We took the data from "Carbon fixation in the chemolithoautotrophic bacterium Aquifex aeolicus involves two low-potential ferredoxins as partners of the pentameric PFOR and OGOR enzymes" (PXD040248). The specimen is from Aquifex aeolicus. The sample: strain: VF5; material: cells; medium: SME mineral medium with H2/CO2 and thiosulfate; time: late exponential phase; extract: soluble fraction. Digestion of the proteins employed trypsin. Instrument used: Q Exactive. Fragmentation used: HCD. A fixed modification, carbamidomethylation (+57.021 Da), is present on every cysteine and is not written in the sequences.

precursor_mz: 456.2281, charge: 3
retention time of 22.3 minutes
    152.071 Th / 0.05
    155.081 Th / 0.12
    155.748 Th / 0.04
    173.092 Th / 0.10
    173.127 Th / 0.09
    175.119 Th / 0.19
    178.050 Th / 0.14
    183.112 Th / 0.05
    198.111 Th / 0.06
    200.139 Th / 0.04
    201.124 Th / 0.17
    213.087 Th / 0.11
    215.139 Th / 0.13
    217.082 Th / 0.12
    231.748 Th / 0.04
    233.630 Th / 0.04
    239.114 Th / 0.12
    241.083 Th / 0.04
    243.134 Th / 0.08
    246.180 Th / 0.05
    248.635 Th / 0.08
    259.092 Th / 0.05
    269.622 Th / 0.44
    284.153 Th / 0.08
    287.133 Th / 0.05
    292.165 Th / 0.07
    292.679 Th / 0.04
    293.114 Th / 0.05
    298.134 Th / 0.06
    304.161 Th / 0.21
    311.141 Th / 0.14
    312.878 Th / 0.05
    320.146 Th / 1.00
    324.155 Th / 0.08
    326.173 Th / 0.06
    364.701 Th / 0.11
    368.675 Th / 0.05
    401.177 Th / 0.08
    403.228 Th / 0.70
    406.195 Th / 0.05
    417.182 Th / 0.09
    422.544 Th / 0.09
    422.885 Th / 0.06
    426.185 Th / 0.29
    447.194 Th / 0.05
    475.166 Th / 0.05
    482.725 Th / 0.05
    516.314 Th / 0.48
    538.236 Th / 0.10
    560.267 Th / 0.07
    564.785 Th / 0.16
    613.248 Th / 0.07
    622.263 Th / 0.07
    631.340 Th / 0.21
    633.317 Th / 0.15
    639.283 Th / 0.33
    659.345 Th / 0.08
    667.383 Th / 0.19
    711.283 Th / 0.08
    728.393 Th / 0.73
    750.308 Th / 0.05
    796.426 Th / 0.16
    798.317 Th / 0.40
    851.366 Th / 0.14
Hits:
#1 THREDPDLVER (99%)
PTMs: none
Chemical formula: C56H91N19O21
Theoretical neutral mass: 1365.6637 Da
Precursor mass error: -0.9 ppm
Intensity explained: 62%
Bond coverage: 9 of 10
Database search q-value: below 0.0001
Taxon: Aquifex aeolicus
Observed mass: 1365.662 Da
Order taken from the database: E4-D5
Peak labels: b5^2+ at 320.15, y6 at 728.39, y3 at 403.23, y4 at 516.31, b5 at 639.28, b7^2+ at 426.19, y2 at 304.16, y5 at 631.34, y1 at 175.12, y9^2+ at 564.79, y10^2+ at 633.32, b7 at 851.37, b5-18^2+ at 311.14, b2 at 239.11, y6^2+ at 364.70, int(DP) at 213.09, int(HRED) at 538.24, b7-18^2+ at 417.18, y10^3+ at 422.54, int(RED) at 401.18, b5-17 at 622.26, b3^2+ at 198.11, int(PDL) at 326.17, y2-17 at 287.13, b8^2+ at 482.73, b6^2+ at 368.68